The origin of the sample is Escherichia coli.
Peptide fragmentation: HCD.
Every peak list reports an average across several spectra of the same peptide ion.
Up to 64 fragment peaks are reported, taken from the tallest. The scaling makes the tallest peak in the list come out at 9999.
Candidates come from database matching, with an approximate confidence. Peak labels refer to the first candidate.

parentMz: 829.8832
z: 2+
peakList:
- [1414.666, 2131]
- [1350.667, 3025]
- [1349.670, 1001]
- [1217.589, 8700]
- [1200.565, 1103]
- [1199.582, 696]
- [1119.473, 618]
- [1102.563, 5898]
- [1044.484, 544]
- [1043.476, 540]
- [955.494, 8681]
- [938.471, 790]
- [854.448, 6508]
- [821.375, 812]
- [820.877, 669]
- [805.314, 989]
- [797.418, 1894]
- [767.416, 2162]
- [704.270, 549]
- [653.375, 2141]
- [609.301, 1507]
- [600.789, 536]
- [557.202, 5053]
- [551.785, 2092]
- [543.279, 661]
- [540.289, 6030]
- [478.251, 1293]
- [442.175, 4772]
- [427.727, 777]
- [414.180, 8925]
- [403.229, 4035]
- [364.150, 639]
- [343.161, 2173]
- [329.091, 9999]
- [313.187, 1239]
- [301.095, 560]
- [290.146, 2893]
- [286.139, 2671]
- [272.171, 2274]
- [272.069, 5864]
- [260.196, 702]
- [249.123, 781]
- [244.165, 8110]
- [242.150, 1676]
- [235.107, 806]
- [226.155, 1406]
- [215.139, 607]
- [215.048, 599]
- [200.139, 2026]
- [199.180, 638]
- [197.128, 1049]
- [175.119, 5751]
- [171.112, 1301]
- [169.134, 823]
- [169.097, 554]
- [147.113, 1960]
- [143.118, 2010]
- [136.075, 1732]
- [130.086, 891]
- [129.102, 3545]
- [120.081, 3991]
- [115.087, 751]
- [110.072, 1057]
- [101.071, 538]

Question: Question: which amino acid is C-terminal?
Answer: Arginine, i.e. R.

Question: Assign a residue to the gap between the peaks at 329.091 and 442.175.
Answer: Between the peaks lies a gap of 113.084, matching leucine or isoleucine (L/I), for which the residue mass is 113.084.

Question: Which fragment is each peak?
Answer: y1 +R 175.12, y2 +D 290.15, y3 +L 403.23, y4 +H 540.29, y5 +L 653.38, y6 +N 767.42, y7 +S 854.45, y7++ 427.73, y8 +T 955.49, y8++ 478.25, y9 +F 1102.56, y9++ 551.79, y10 +D 1217.59, y10++ 609.30, b2 +C[Pyro-carbamidomethyl]A 215.05, b3 +G 272.07, b4 +G 329.09, b5 +I 442.18, b6 +D 557.20, b7 +F 704.27, b8 +T 805.31, b11 +SNL 1119.47, y8-NH3 938.47, y10-H2O 1199.58, y10-NH3 1200.57, y10-NH3++ 600.79, a4 301.10, a5 414.18, prec-H2O++ 820.88, prec-NH3++ 821.38, internal GI-CO 143.12, internal GI 171.11, internal FT 249.12, internal GID 286.14, internal GGID 343.16, internal DFT 364.15, Imm-H 110.07, Imm-F 120.08

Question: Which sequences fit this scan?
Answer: C[Pyro-carbamidomethyl]AGGIDFTSNLHLDR (99%)

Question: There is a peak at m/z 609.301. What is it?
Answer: The ion observed at m/z 609.301 is y10++. It represents the last 10 residues (DFTSNLHLDR), charge 2+.

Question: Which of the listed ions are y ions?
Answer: y1, y2, y3, y4, y5, y6, y7, y8, y9 and y10.

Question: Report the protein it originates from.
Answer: Cytosol non-specific dipeptidase (pepD, P15288), residues 180 to 194.